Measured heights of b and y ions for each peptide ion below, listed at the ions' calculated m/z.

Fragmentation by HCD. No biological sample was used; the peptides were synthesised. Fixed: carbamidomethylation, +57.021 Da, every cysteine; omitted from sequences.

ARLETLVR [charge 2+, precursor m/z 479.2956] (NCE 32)
175.119; 100% (y1)
228.146; 14% (b2)
274.187; 5% (y2)
387.271; 5% (y3)
443.777; 4% (y7(2+))
470.272; 24% (b4)
488.319; 30% (y4)
571.320; 19% (b5)
617.362; 27% (y5)
684.404; 63% (b6)
730.446; 71% (y6)
783.472; 34% (b7)

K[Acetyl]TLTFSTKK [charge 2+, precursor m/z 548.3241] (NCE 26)
147.113; 17% (y1)
272.160; 46% (b2)
275.208; 7% (y2)
317.184; 1% (b5(2+))
376.255; 6% (y3)
385.245; 15% (b3)
412.747; 2% (y7(2+))
463.287; 16% (y4)
486.292; 8% (b4)
610.356; 24% (y5)
633.361; 3% (b5)
711.404; 48% (y6)
720.393; 2% (b6)
821.440; 2% (b7)
824.488; 100% (y7)
925.535; 40% (y8)
949.535; 4% (b8)

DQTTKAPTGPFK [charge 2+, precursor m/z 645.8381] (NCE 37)
147.113; 18% (y1)
244.093; 58% (b2)
294.181; 9% (y2)
345.140; 11% (b3)
391.234; 23% (y3)
423.248; 3% (y8(2+))
446.188; 1% (b4)
448.255; 37% (y4)
473.771; 1% (y9(2+))
524.295; 4% (y10(2+))
549.303; 14% (y5)
574.283; 1% (b5)
645.320; 13% (b6)
646.356; 100% (y6)
717.393; 62% (y7)
845.488; 23% (y8)
900.442; 7% (b9)
946.536; 24% (y9)
1047.583; 21% (y10)

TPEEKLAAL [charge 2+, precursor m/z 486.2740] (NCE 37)
132.102; 100% (y1)
199.108; 80% (b2)
203.139; 67% (y2)
274.176; 5% (y3)
328.150; 19% (b3)
349.690; 2% (b6(2+))
385.208; 3% (b7(2+))
387.260; 3% (y4)
420.727; 1% (b8(2+))
435.750; 71% (y8(2+))
457.193; 20% (b4)
515.355; 20% (y5)
585.288; 16% (b5)
644.398; 28% (y6)
698.372; 14% (b6)
769.409; 11% (b7)
773.440; 33% (y7)
840.446; 3% (b8)
870.493; 5% (y8)

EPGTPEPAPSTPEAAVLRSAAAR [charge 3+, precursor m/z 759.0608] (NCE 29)
175.119; 2% (y1)
227.103; 15% (b2)
385.172; 5% (b4)
493.299; 1% (y10(2+))
606.346; 3% (y12(2+))
611.267; 2% (b6)
656.870; 1% (y13(2+))
700.386; 2% (y14(2+))
748.913; 27% (y15(2+))
784.431; 4% (y16(2+))
832.958; 100% (y17(2+))
897.479; 4% (y18(2+))
946.005; 66% (y19(2+))
1025.040; 3% (y21(2+))

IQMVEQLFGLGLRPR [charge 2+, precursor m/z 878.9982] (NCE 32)
175.119; 29% (y1)
242.150; 100% (b2)
272.172; 45% (y2)
373.190; 46% (b3)
472.259; 12% (b4)
578.851; 54% (y10(2+))
598.378; 4% (y5)
601.301; 11% (b5)
643.372; 13% (y11(2+))
692.907; 6% (y12(2+))
711.462; 6% (y6)
729.360; 15% (b6)
758.427; 34% (y13(2+))
768.484; 20% (y7)
822.456; 27% (y14(2+))
842.444; 6% (b7)
915.552; 33% (y8)
989.512; 12% (b8)
1028.636; 17% (y9)
1156.695; 12% (y10)
1285.738; 20% (y11)
1384.806; 4% (y12)
1485.825; 14% (b13)

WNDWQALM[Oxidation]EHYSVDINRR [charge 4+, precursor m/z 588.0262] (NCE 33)
175.119; 37% (y1)
279.677; 90% (y4(2+))
301.130; 18% (b2)
387.204; 12% (y9(3+))
416.156; 27% (b3)
430.241; 21% (y7(2+))
479.230; 21% (y11(3+))
511.773; 54% (y8(2+))
516.924; 24% (y12(3+))
540.603; 39% (y13(3+))
558.347; 27% (y4)
580.302; 78% (y9(2+))
583.290; 6% (y14(3+))
644.823; 57% (y10(2+))
645.316; 49% (y15(3+))
718.341; 52% (y11(2+))
774.883; 45% (y12(2+))
810.402; 100% (y13(2+))
874.431; 46% (y14(2+))
967.471; 6% (y15(2+))

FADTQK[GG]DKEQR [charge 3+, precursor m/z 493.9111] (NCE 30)
175.119; 7% (y1)
219.113; 17% (b2)
303.178; 9% (y2)
334.140; 5% (b3)
432.220; 4% (y3)
459.244; 3% (y6(2+))
523.273; 5% (y7(2+))
560.315; 7% (y4)
573.797; 35% (y8(2+))
631.310; 100% (y9(2+))
666.829; 95% (y10(2+))
675.342; 10% (y5)
917.480; 7% (y6)

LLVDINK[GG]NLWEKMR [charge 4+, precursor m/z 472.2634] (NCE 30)
175.119; 6% (y1)
227.175; 25% (b2)
306.159; 8% (y2)
326.173; 1% (y7(3+))
326.244; 3% (b3)
375.192; 6% (y5(2+))
431.734; 4% (y6(2+))
434.254; 20% (y3)
441.271; 4% (b4)
444.900; 2% (y9(3+))
482.594; 9% (y10(3+))
488.755; 10% (y7(2+))
520.937; 5% (y11(3+))
553.959; 18% (y12(3+))
563.297; 24% (y4)
591.654; 2% (y13(3+))
609.824; 24% (y8(2+))
666.846; 55% (y9(2+))
723.388; 44% (y10(2+))
749.376; 26% (y5)
780.901; 100% (y11(2+))
830.435; 15% (y12(2+))
862.460; 8% (y6)
976.503; 13% (y7)
1218.641; 2% (y8)

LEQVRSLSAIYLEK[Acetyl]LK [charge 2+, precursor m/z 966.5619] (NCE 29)
147.113; 54% (y1)
260.197; 100% (y2)
430.302; 100% (y3)
492.777; 8% (b9(2+))
549.319; 27% (b10(2+))
559.345; 67% (y4)
630.851; 35% (b11(2+))
672.429; 29% (y5)
687.393; 10% (b12(2+))
835.492; 40% (y6)
845.499; 35% (y14(2+))
948.576; 10% (y7)
984.547; 40% (b9)
1097.631; 97% (b10)
1106.646; 8% (y9)
1260.695; 68% (b11)
1306.762; 9% (y11)
1373.779; 36% (b12)
1502.821; 73% (b13)
1672.927; 32% (b14)

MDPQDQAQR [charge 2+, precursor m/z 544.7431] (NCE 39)
175.119; 43% (y1)
247.075; 14% (b2)
303.178; 4% (y2)
374.215; 15% (y3)
421.709; 66% (y7(2+))
502.273; 61% (y4)
617.300; 100% (y5)
745.359; 78% (y6)
842.411; 93% (y7)

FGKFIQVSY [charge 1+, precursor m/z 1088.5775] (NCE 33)
182.081; 2% (y1)
269.113; 7% (y2)
333.192; 38% (b3)
368.182; 2% (y3)
480.261; 100% (b4)
496.240; 5% (y4)
593.345; 68% (b5)
609.324; 2% (y5)
721.403; 36% (b6)
820.472; 37% (b7)
884.488; 4% (y7)
907.504; 10% (b8)